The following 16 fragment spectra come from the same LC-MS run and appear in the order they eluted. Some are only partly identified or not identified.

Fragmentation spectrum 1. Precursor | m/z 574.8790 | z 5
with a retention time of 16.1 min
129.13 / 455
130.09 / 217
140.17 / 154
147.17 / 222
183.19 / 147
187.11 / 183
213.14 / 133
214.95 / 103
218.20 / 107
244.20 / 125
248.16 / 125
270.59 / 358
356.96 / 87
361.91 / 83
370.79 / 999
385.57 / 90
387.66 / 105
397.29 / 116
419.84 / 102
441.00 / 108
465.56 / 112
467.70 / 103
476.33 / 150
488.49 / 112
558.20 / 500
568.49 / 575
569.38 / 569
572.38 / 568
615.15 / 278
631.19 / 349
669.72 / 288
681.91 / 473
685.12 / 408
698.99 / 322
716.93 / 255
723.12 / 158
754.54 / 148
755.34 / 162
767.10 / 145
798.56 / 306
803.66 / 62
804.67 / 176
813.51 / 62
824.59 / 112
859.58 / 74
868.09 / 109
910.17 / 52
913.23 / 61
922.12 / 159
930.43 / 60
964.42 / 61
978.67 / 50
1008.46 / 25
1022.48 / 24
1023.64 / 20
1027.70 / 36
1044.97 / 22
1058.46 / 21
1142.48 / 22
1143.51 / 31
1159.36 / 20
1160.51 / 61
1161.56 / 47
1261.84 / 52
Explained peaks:
ion	m/z
y1	147.17
y5	558.20
y8	930.43
y10	1160.51
y11^2	631.19
y12^2	681.91
y14^2	767.10
y15^2	824.59
y16^2	868.09
b7^2	370.79
b9^2	467.70
b12^2	669.72
b14^2	755.34
y2-NH3	187.11
y10-H2O	1142.48
y10-NH3	1143.51
y18-H2O^2	1008.46
a1 or y1-H2O	129.13
y10 isotope	1161.56
Rank 1: RAPTRGTPPW[+15.9949]SDGLTTDDSERPQEGK
Confidence: likely

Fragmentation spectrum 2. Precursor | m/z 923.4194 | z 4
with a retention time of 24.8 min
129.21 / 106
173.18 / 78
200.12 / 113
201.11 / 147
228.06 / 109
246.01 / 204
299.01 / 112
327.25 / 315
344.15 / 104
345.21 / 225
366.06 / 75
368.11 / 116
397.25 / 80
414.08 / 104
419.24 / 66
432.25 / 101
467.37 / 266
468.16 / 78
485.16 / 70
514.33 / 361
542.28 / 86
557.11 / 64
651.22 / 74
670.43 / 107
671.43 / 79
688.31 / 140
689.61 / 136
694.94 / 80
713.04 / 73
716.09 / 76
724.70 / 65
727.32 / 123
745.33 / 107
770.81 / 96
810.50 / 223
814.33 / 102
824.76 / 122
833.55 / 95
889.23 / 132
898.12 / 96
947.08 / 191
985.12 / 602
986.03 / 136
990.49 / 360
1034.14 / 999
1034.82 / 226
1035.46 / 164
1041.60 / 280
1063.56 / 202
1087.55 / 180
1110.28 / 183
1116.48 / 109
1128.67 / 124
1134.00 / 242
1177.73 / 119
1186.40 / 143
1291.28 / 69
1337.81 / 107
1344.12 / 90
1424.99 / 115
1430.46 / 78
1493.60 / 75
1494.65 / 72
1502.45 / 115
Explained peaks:
ion	m/z
y5	514.33
y8	810.50
y17^2	947.08
y18^2	990.49
y19^2	1034.14
y21^2	1134.00
y22^2	1177.73
y27^2	1430.46
y29^2	1502.45
b3	246.01
b4	345.21
b4^2	173.18
b5	432.25
b8	688.31
b9	745.33
b16^2	713.04
y1-H2O	129.21
y2-H2O	200.12
y2-NH3	201.11
y17-H3PO4^2	898.12
y19-H3PO4^2	985.12
y20-H3PO4^2	1041.60
y20-H3PO4^3	694.94
y22-H3PO4^2	1128.67
y23-H3PO4^2	1186.40
y26-H3PO4^2	1337.81
b3-H2O	228.06
b4-H2O	327.25
b6-H2O	485.16
b7-H2O	542.28
b9-H2O	727.32
b10-H2O	814.33
b17-H2O	1493.60
b23-H2O^2 or y31^3	1063.56
y10-H2O or y32^3	1087.55
Rank 1: SGTVSAGQGSSSSEDSSISSDETDVEVKS[+79.9663]PAKPAQAK
Confidence: probable

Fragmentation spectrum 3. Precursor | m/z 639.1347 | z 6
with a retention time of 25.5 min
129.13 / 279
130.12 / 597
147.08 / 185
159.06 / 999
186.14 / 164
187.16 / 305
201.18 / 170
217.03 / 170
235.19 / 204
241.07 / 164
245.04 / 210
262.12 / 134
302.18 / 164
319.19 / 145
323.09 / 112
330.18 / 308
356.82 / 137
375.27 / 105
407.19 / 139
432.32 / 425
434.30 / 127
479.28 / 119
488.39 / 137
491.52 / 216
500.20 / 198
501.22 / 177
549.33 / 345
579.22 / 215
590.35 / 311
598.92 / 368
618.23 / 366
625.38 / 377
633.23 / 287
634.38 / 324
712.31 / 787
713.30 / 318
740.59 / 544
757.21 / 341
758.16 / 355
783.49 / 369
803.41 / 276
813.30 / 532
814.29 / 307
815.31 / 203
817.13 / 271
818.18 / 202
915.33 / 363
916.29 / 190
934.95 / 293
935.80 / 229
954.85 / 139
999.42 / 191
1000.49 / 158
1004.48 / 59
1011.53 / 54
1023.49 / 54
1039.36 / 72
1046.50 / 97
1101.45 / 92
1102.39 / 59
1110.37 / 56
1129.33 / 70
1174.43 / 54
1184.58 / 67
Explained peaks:
ion	m/z
y2	262.12
y3	375.27
y4	432.32
y6	618.23
y9	803.41
y11	1046.50
y18^2	934.95
y20^2	1039.36
y22^3	740.59
y23^3	783.49
y24^3	817.13
b2	245.04
b3	302.18
b12^2	634.38
b9-H2O	1004.48
a2 or y4^2	217.03
W immonium	159.06
Rank 1: DEGKAPHWTSASLTEAAAHPHSPEM[+15.9949]KDQGGAGEGLSR with an M+1 precursor
Confidence: probable

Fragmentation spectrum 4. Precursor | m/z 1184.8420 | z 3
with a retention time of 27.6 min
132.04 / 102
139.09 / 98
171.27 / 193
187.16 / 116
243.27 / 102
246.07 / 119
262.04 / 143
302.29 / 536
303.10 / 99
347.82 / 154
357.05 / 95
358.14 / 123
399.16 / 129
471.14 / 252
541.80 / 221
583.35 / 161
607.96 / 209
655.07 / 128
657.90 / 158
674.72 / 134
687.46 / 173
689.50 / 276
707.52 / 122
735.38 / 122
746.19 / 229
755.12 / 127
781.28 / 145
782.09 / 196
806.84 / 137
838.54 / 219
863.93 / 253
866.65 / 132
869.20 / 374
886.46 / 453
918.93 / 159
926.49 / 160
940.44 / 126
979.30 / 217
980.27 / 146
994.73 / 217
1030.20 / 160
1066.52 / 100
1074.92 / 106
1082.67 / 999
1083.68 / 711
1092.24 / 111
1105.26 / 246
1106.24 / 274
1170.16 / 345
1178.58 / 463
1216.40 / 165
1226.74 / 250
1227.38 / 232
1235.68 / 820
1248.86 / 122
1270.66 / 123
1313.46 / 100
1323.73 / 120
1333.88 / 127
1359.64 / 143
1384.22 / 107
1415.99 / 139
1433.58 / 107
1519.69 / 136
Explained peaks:
ion	m/z
y2	246.07
y4	471.14
y8	886.46
y10	1082.67
y10^2	541.80
b3	357.05
b5	583.35
b14^2	781.28
b20^2	1105.26
b21^2	1170.16
b22^2	1235.68
b24^2	1333.88
b25^2	1384.22
b26^2	1433.58
prec-H2O^3	1178.58
y10 isotope	1083.68
Rank 1: AERPEKDSETSSEDDSDSEDEMPVTVNTPQAR with an M+1 precursor
Confidence: possible
Could also be: AERPEKDSETSSEDDSDSEDEMPVTVN[+0.9840]TPQAR (unlikely); AERPEKDSETSSEDDSDSEDEMPVTVNTPQ[+0.9840]AR (unlikely)

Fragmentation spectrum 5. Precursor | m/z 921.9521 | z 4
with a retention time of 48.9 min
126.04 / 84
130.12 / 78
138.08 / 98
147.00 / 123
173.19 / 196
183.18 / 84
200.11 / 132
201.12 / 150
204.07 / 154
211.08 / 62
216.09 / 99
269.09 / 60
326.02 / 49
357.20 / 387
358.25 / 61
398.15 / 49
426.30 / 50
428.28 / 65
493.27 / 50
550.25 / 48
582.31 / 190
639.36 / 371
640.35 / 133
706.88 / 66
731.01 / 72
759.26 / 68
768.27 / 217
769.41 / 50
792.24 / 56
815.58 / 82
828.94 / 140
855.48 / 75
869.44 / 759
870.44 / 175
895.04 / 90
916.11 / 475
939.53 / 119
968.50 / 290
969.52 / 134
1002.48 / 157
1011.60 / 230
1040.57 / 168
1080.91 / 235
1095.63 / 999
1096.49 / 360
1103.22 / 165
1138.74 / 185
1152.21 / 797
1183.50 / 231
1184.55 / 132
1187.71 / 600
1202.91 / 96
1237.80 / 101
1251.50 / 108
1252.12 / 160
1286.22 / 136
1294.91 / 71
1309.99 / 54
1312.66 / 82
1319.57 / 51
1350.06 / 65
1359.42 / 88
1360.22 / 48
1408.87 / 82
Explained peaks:
ion	m/z
y1	147.00
y3	357.20
y4	428.28
y6	582.31
y7	639.36
y9	869.44
y10	968.50
y12	1183.50
b2	201.12
b20^2	1011.60
b22^2	1095.63
b23^2	1152.21
b24^2	1187.71
b25^2	1251.50
b26^2	1294.91
b28^2	1408.87
b28^3	939.53
y1-NH3	130.12
b10-H2O	855.48
b23-H3PO4^2	1103.22
b24-H3PO4^2	1138.74
b26-H2O^2	1286.22
b27-H3PO4^2	1309.99
b27-H2O^2	1350.06
b9-H2O or y8	768.27
b27^2 or b28-H3PO4^2	1359.42
y3 isotope	358.25
y7 isotope	640.35
y9 isotope	870.44
y10 isotope	969.52
y12 isotope	1184.55
Rank 1: SLDGAAAAESTDRS[+79.9663]PRPTSAPAIAQSQVTEGPGAPIK
Confidence: possible
Could also be: SLDGAAAAESTDRSPRPTS[+79.9663]APAIAQSQVTEGPGAPIK (unlikely); SLDGAAAAES[+79.9663]TDRSPRPTSAPAIAQSQVTEGPGAPIK (unlikely); SLDGAAAAESTDRSPRPT[+79.9663]SAPAIAQSQVTEGPGAPIK (unlikely)
The doubt is over which residue is modified.

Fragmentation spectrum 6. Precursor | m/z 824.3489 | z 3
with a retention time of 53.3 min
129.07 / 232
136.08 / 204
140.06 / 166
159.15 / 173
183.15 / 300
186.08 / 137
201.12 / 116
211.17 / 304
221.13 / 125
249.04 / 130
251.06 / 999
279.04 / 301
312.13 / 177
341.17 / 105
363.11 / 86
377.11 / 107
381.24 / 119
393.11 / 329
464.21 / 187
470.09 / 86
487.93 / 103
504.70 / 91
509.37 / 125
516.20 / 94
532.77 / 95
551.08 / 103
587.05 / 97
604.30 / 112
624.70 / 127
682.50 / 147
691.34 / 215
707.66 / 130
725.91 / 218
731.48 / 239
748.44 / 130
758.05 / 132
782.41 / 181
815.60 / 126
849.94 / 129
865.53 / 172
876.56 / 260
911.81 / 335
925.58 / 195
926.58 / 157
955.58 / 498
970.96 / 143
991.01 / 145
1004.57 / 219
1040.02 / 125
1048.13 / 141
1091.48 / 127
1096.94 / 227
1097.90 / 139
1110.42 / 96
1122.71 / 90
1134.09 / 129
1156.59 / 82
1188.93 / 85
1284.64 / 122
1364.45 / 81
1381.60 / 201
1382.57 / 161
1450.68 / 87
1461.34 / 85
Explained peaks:
ion	m/z
y3	381.24
y4	509.37
y12	1381.60
y16^2	925.58
y18^2	1004.57
y19^2	1040.02
y20^2	1096.94
b2	279.04
b3	393.11
b4	464.21
y1-H2O	129.07
y3-H2O	363.11
y13-H3PO4	1450.68
y16-H3PO4^2	876.56
y17-H3PO4^2	911.81
y18-H3PO4^2	955.58
y19-H3PO4^2	991.01
y20-H3PO4^2	1048.13
b6-H2O	604.30
b20-H2O^2	1110.42
a2	251.06
y12^2 or b7-H2O	691.34
y13-H3PO4^2 or y20-H2O^3	725.91
y14-H3PO4^2 or a8	782.41
y11 or b12	1284.64
Y immonium	136.08
y12 isotope	1382.57
Rank 1: DYNASASTIS[+79.9663]PPSSMEEDKFSK
Confidence: probable
Could also be: DYNASASTISPPSS[+79.9663]MEEDKFSK (unlikely); DYNASASTISPPS[+79.9663]SMEEDKFSK (unlikely)
The doubt is over which residue is modified.

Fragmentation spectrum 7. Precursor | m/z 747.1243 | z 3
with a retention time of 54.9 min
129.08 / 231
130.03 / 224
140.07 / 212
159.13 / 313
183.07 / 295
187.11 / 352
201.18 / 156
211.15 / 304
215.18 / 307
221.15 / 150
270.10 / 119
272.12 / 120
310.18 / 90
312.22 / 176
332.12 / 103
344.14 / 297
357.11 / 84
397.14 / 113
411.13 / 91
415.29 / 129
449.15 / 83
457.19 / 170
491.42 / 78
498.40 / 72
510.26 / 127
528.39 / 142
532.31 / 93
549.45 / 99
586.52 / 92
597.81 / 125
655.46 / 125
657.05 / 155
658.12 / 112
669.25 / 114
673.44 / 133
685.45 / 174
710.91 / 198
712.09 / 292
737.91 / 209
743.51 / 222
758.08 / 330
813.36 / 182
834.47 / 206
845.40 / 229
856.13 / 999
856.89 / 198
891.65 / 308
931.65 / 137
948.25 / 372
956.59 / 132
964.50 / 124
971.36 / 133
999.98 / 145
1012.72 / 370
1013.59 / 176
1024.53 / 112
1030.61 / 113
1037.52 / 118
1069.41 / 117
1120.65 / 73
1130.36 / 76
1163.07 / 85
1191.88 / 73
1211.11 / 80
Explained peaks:
ion	m/z
y14^2	758.08
y16^2	856.13
y17^2	891.65
y18^2	948.25
y19^2	1012.72
y20^2	1069.41
b2	215.18
b3	344.14
b4	457.19
b5	528.39
y1-H2O	129.08
b5-H2O	510.26
a2	187.11
Rank 1: TLELAPVPPRASPKPPTLIIK with an M+1 precursor
Confidence: probable

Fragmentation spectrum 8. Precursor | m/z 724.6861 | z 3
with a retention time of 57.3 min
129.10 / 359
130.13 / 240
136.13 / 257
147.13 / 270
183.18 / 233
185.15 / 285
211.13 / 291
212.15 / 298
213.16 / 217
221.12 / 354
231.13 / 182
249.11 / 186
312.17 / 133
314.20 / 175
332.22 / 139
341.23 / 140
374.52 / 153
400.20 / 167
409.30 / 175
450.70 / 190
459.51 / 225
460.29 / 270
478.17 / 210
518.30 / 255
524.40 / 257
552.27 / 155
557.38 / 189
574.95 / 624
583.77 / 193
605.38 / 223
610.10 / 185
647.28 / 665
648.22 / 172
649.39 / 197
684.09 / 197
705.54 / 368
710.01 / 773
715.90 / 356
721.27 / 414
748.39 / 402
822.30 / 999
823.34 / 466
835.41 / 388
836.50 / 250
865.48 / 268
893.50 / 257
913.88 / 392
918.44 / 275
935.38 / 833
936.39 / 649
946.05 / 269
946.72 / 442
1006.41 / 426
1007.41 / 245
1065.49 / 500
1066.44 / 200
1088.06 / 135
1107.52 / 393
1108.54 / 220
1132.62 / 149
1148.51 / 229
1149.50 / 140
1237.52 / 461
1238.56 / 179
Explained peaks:
ion	m/z
y1	147.13
y3	478.17
y5	721.27
y6	822.30
y7	935.38
y8	1006.41
y9	1107.52
b4	518.30
b5	647.28
b6	748.39
b7	835.41
b9	1065.49
b10^2	583.77
b11	1237.52
b9-H2O^2	524.40
b10-H2O	1148.51
b10-H2O^2	574.95
a1	129.10
b8-H2O or y7-NH3	918.44
b5 isotope	648.22
y6 isotope	823.34
b7 isotope	836.50
y8 isotope	1007.41
b9 isotope	1066.44
y9 isotope	1108.54
b10-H2O isotope	1149.50
b11 isotope	1238.56
Rank 1: RTFLETSTETALTNEW[+15.9949]EK
Confidence: likely

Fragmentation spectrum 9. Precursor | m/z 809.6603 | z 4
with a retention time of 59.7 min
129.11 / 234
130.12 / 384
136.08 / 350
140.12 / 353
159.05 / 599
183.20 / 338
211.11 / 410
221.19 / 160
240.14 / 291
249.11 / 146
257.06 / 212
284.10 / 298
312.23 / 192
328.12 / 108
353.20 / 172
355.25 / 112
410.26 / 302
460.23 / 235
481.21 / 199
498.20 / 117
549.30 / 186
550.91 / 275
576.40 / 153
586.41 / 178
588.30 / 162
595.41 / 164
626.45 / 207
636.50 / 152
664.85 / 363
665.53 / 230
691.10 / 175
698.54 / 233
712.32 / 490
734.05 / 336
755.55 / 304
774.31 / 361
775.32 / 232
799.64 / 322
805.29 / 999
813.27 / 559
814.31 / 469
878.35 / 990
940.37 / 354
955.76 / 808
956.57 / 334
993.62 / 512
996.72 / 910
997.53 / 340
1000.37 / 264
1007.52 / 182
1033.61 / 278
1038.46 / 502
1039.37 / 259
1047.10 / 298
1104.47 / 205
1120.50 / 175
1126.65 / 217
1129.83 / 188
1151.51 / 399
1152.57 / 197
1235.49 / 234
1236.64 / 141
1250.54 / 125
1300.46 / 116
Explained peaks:
ion	m/z
y4	460.23
y5	588.30
y7	774.31
y9	1038.46
y10	1151.51
y10^2	576.40
y11	1250.54
y27^3	955.76
b2	257.06
b5	498.20
b7	755.55
b2-NH3	240.14
b3-NH3	353.20
b5-NH3	481.21
b20-H2O^2	1033.61
y1-H2O or b2^2	129.11
Y immonium	136.08
y7 isotope	775.32
y9 isotope	1039.37
y10 isotope	1152.57
Rank 1: QQIGAQEGGPFRAPSVETMVLYTGEKPSEK with an M+1 precursor
Confidence: probable

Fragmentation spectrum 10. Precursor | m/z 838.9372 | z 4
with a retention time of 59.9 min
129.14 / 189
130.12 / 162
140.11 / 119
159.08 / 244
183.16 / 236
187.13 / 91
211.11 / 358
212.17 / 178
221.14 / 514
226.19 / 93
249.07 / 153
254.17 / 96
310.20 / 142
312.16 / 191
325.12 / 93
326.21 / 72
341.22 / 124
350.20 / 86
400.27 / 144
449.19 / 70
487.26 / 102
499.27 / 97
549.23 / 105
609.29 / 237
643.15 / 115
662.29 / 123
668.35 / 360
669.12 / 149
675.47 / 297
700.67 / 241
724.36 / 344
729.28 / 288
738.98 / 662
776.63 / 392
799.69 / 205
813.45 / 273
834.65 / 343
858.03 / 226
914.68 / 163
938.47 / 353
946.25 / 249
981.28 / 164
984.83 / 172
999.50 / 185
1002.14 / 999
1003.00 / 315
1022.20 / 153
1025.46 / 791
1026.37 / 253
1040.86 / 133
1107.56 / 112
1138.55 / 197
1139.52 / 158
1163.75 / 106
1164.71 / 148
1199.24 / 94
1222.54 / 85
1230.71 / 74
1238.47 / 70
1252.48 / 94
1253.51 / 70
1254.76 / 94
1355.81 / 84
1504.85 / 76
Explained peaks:
ion	m/z
y5	609.29
y6	724.36
y8	938.47
y9	1025.46
y10	1138.55
y11	1252.48
y12^2	675.47
b2	159.08
b4	400.27
b5	499.27
b16^2	858.03
b19^2	1002.14
b19^3	668.35
b21^2	1107.56
b21^3	738.98
b22^3	776.63
y1-H2O	129.14
b3-H2O	254.17
y9 isotope	1026.37
y10 isotope	1139.52
y11 isotope	1253.51
Rank 1: GTLQVPKPFSGPVRLHSSNPNLSTLDFGEEK with an M+1 precursor
Confidence: possible
Could also be: GTLQVPKPFSGPVRLHSSNPN[+0.9840]LSTLDFGEEK (unlikely); GTLQVPKPFSGPVRLHSSN[+0.9840]PNLSTLDFGEEK (unlikely)

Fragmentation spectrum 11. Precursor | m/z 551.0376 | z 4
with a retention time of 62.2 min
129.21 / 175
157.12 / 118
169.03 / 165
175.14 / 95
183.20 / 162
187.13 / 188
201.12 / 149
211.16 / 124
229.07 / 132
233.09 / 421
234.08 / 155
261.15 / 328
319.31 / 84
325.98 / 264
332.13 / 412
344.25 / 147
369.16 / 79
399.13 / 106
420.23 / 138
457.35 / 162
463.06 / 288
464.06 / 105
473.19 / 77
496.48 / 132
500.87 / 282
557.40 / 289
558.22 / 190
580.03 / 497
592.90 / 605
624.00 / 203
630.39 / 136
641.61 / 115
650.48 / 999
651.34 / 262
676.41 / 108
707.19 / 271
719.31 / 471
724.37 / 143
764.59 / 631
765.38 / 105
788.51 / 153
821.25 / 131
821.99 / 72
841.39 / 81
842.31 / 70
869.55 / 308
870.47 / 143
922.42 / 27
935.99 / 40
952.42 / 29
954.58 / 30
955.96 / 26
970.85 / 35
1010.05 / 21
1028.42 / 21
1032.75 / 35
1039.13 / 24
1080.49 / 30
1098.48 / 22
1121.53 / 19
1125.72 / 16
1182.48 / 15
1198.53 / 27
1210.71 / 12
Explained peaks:
ion	m/z
y1	175.14
y5^2	344.25
y7^2	457.35
y8^2	500.87
y9^2	557.40
y10^2	592.90
y11^2	650.48
y12^2	707.19
y13^2	764.59
y14^2	821.25
y15^2	869.55
y15^3	580.03
y16^3	624.00
y17^2	970.85
b2	261.15
b3	332.13
b4	463.06
b7	788.51
b15^2	821.99
y1-H2O	157.12
y2-NH3	229.07
a2	233.09
b4 isotope	464.06
Rank 1: M[+15.9949]LAMPLDLDALSPEERRAR with an M+1 precursor
Confidence: confident

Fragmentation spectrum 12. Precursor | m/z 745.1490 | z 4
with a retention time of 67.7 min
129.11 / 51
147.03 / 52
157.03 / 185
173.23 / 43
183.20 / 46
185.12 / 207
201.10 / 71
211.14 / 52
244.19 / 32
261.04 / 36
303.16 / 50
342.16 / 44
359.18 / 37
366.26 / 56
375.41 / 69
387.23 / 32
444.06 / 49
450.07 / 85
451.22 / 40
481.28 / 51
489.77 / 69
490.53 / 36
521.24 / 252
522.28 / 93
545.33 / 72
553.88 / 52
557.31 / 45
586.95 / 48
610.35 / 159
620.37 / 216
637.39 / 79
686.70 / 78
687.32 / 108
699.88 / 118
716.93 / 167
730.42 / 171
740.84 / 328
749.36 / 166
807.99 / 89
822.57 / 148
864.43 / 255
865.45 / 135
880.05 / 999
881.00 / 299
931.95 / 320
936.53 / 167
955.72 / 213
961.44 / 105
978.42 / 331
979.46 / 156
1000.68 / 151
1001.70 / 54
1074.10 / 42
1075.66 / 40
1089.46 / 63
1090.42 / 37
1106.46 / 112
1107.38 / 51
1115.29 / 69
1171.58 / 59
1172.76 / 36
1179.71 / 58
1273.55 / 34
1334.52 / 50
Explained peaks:
ion	m/z
y1	147.03
y8	978.42
y8^2	489.77
y9	1106.46
y9^2	553.88
y10^2	610.35
y24^3	955.72
b2	201.10
b12^2	620.37
b15^2	880.05
b16^2	936.53
b17^2	1000.68
y8-NH3	961.44
y9-NH3	1089.46
b7-H2O	749.36
prec-H2O^4	740.84
y8 isotope	979.46
y9-NH3 isotope	1090.42
Rank 1: LSSHLKTLSQGSY[+79.9663]LYLKLTFDLIEK
Confidence: possible
Could also be: LSSHLKTLSQGS[+79.9663]YLYLKLTFDLIEK (unlikely); LSSHLKTLSQGSYLY[+79.9663]LKLTFDLIEK (unlikely); LSSHLKTLS[+79.9663]QGSYLYLKLTFDLIEK (unlikely)
The doubt is over which residue is modified.

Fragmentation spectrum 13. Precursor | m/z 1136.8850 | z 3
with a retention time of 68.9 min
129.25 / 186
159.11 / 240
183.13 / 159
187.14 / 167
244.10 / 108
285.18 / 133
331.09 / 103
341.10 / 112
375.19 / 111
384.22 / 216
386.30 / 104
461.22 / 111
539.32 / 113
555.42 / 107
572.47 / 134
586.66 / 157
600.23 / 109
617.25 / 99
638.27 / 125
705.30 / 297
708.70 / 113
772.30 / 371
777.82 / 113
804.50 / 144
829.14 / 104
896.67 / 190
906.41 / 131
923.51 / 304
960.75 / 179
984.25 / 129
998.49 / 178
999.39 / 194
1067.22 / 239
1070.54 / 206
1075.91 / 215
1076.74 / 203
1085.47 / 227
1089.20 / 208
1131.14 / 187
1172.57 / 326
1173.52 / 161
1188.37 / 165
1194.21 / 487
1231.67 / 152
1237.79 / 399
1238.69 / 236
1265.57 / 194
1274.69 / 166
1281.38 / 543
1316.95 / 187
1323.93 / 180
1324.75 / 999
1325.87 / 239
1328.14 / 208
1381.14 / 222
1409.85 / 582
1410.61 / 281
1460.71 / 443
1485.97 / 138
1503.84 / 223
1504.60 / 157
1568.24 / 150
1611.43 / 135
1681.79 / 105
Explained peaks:
ion	m/z
y3	375.19
y8	772.30
y10	998.49
y11	1085.47
y21^2	1089.20
y23^2	1194.21
y24^2	1237.79
y25^2	1281.38
y26^2	1324.75
y27^2	1381.14
y28^2	1409.85
y30^2	1503.84
y32^2	1568.24
y33^2	1611.43
b2	187.14
b4	331.09
b14	1231.67
y6-H2O	600.23
b5-H2O	384.22
a2	159.11
a6	461.22
a11	906.41
Rank 1: SVSGASTGLSSSPLSSPRSPVFSFSPEPGAGDEAR with an M+1 precursor
Confidence: probable

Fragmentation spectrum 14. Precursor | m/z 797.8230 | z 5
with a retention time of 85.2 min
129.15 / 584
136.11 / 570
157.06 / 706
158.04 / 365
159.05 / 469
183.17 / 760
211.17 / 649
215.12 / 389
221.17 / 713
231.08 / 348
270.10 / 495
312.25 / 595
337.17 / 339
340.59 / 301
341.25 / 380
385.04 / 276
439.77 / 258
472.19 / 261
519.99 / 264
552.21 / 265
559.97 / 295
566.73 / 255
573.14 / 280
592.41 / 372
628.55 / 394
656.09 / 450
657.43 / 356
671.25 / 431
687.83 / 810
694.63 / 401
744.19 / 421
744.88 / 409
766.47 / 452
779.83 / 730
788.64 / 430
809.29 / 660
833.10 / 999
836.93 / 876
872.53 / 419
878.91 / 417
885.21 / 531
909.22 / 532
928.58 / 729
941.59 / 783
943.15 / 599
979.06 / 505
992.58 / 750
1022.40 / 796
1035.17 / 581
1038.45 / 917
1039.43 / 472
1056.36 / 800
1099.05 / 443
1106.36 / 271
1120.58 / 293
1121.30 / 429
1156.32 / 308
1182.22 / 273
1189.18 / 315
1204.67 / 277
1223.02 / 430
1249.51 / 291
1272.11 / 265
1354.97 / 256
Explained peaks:
ion	m/z
y6	671.25
y10	1038.45
b5	472.19
b17^2	885.21
b21^2	1120.58
b22^2	1156.32
b23^3	809.29
a2 or y1-H2O	157.06
y10^2 or b10-H2O^2	519.99
y9 or b18^2	941.59
b10 or b20^2	1056.36
y10 isotope	1039.43
Rank 1: LAGTERDLEAISARVGELTQEANALAAGHPAQAPAINTR with an M+2 precursor
Confidence: probable

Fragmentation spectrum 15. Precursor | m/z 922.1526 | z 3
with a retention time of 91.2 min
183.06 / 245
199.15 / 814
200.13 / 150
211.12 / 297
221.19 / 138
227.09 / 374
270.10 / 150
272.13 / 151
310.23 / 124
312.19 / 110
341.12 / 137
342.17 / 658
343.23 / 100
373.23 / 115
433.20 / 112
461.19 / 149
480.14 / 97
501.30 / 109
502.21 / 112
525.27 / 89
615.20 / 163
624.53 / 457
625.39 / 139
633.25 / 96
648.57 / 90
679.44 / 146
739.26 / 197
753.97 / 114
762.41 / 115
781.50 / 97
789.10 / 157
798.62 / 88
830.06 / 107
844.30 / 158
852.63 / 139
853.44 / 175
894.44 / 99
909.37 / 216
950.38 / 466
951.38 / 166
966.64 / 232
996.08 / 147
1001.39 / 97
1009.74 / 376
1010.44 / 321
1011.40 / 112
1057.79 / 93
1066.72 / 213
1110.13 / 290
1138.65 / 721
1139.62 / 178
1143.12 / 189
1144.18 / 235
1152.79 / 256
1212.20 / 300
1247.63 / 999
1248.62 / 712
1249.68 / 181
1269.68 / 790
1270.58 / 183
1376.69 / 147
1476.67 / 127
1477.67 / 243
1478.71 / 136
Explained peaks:
ion	m/z
y2	272.13
y3	373.23
y4	501.30
y6	762.41
y8	950.38
y9^2	525.27
y11	1247.63
y11^2	624.53
y12	1376.69
y13	1477.67
y13^2	739.26
y14^2	789.10
y15^2	853.44
y16^2	909.37
y17^2	966.64
y18^2	1009.74
y19^2	1066.72
y20^2	1110.13
y21^2	1138.65
y22^2	1212.20
y23^2	1269.68
b2	227.09
b3	342.17
b6	633.25
b6-H2O	615.20
a2	199.15
a4	461.19
y8 isotope	951.38
y11 isotope	1248.62
y13 isotope	1478.71
Rank 1: LLDFGSLSNLQVTQ[+0.9840]PTVGMNFKTPR
Confidence: probable
Could also be: LLDFGSLSNLQVTQPTVGMN[+0.9840]FKTPR (unlikely)
The doubt is over which residue is modified.

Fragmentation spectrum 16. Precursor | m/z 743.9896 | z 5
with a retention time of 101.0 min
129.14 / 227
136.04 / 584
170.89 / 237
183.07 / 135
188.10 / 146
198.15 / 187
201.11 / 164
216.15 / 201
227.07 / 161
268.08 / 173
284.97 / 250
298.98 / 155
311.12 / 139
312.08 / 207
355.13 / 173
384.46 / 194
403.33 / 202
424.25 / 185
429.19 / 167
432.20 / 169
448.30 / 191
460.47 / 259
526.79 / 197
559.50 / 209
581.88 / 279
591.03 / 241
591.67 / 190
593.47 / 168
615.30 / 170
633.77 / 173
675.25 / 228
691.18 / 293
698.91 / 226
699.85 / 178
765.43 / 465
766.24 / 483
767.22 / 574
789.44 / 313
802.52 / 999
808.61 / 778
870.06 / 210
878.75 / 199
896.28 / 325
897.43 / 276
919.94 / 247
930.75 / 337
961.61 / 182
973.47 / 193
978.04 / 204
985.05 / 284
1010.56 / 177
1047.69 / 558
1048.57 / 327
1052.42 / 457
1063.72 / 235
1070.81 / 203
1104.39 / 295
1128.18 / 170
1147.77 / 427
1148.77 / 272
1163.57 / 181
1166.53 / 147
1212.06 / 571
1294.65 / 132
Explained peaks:
ion	m/z
y3	432.20
y6	767.22
y7	896.28
y9	1052.42
y9^2	526.79
y11^2	633.77
y16^2	919.94
y18^3	675.25
y19^2	1047.69
y19^3	698.91
y20^2	1104.39
y21^2	1147.77
y21^3	765.43
y22^2	1212.06
b10^2	591.03
b10-NH3	1163.57
Y immonium	136.04
Rank 1: QYKPVVYSNTIQSLAAIVRAMDTLGVEYGDKER with an M+1 precursor
Confidence: probable

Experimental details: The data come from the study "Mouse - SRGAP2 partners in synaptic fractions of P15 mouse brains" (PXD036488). Sample source (organism): Mus musculus. The sample: strain: Swiss; material: brain synaptic membrane fraction; time: postnatal day 15; extract: co-immunoprecipitation, on-bead tryptic digest. Digested with trypsin. Data were collected with HCD fragmentation on Orbitrap Fusion. Fragment m/z values are accurate only to about 0.5.